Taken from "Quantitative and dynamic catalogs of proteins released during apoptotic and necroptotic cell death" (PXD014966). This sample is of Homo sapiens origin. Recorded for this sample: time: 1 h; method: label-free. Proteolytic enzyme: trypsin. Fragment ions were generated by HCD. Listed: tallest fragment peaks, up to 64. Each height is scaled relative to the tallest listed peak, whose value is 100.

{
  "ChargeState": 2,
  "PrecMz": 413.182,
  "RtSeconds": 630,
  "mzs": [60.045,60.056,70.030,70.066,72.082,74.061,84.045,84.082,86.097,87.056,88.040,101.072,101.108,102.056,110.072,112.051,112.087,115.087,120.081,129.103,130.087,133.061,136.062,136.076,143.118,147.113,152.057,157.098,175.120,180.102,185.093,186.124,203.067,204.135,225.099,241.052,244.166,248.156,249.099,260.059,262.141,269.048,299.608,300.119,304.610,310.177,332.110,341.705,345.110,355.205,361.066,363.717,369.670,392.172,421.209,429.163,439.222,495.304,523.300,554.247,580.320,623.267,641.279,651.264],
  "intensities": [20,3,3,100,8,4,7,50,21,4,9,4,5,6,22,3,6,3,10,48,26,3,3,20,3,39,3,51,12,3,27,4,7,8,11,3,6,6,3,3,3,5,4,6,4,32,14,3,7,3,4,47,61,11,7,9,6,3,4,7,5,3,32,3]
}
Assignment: SPSDEYK (strong)
Calculated mass: 824.3552 Da | Matched intensity: 69% | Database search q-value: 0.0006 | Protein match: mRNA turnover protein 4 homolog (MRTO4, Q9UKD2) | Position in protein: 80-86 | Organism: Homo sapiens
Assigned peaks:
70.07 → immonium P
369.67 → y6(2+)
157.10 → a2
84.08 → immonium K-NH3
129.10 → y1-H2O
147.11 → y1
310.18 → y2
641.28 → y5
185.09 → b2
130.09 → y1-NH3
60.05 → a1
136.08 → immonium Y
332.11 → int. SDE
88.04 → immonium D
429.16 → int. PSDE
84.05 → immonium E-H2O
554.25 → y4
203.07 → int. SD
421.21 → y3-H2O
300.12 → int. PSD
102.06 → immonium E
439.22 → y3
101.11 → immonium K
623.27 → y5-H2O